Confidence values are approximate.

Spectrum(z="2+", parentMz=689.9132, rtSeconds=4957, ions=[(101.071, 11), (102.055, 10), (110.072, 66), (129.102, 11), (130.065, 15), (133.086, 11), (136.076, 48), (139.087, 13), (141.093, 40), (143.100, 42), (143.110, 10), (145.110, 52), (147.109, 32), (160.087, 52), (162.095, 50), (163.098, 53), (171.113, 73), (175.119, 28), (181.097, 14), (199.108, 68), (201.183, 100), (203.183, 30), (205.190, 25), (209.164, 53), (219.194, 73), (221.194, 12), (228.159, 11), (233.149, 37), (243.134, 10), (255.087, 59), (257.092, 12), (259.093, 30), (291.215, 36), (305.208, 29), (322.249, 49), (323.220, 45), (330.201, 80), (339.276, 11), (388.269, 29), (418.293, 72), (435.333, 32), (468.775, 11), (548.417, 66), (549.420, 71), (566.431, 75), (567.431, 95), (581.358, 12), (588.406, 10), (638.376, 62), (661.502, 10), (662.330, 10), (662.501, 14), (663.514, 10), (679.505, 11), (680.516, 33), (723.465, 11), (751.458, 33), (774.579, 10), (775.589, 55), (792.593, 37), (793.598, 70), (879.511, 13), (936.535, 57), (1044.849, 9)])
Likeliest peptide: [iTRAQ8plex]-LYGIQGIPTL
ID confidence: high, 99%
Modified residues: an iTRAQ 8-plex tag on the N-terminus
Elemental formula: C58[13C]7H107N14[15N]O17
Theoretical neutral mass: 1377.8175 Da
Precursor mass error: -4.1 ppm
Intensity explained: 20%
Bonds covered: 8 of 9
Protein: Nucleoredoxin (NXN, Q6DKJ4)
Taxon: Homo sapiens
Order taken from the database: T9-L10
What each peak is:
m/z 330.20: y_3
m/z 418.29: b_1
m/z 638.38: b_3
m/z 936.54: b_6
m/z 136.08: immonium Y
m/z 233.15: y_2
m/z 751.46: b_4
m/z 305.21: intact tag
m/z 879.51: b_5
m/z 581.36: b_2
m/z 101.07: immonium Q
m/z 723.47: a_4

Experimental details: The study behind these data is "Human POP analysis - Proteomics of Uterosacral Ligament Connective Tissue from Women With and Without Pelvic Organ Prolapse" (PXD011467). Organism: Homo sapiens. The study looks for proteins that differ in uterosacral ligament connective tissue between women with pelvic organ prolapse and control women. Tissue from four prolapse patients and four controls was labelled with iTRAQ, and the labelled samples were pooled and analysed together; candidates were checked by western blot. Experimental condition: material: uterosacral ligament connective tissue. The sample was digested using trypsin. The instrument in this experiment was Q Exactive.